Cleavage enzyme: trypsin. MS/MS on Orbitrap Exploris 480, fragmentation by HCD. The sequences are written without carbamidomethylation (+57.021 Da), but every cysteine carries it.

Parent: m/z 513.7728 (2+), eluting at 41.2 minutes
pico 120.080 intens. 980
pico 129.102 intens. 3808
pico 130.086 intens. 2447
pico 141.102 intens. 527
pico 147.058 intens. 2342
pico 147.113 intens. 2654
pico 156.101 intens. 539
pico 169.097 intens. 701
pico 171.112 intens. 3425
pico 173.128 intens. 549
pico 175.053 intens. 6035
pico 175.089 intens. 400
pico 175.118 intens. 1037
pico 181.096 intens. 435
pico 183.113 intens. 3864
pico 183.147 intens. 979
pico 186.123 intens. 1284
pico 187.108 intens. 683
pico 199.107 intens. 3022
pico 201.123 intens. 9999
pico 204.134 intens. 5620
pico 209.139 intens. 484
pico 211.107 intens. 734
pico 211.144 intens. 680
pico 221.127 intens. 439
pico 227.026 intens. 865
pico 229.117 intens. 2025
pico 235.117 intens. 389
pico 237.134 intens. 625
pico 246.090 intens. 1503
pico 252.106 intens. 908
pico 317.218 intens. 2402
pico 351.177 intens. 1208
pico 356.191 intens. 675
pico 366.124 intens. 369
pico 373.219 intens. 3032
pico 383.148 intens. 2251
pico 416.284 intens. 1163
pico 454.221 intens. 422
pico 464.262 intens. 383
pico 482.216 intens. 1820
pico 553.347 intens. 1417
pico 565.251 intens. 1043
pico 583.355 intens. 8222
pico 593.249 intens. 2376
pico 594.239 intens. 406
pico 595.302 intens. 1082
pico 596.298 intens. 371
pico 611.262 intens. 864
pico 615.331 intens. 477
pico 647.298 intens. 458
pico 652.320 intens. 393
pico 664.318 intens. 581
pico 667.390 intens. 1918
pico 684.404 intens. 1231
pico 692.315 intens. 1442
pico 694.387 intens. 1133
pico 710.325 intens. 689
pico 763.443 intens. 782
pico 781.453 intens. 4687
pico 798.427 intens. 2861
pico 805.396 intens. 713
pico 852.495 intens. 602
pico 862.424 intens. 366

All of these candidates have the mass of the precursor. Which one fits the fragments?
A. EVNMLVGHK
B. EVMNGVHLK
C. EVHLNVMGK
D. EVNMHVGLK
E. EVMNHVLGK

Answer: E
Matched b and y ion counts: 4 for A, 5 for B, 4 for C, 8 for D and 10 for E.

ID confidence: 99%
What each peak is:
mz,ion
129.102,y(1)-H2O
130.086,y(1)-NH3
147.113,y(1)
186.123,y(2)-H2O
187.108,y(2)-NH3
201.123,a(2)
204.134,y(2)
211.107,b(2)-H2O
229.117,b(2)
317.218,y(3)
351.177,int. NHV
383.148,int. MNH
416.284,y(4)
464.262,int. NHVL
482.216,int. VMNH
553.347,y(5)
593.249,b(5)-H2O
594.239,b(5)-NH3
611.262,b(5)
667.390,y(6)
692.315,b(6)-H2O
710.325,b(6)
798.427,y(7)
805.396,b(7)-H2O
862.424,b(8)-H2O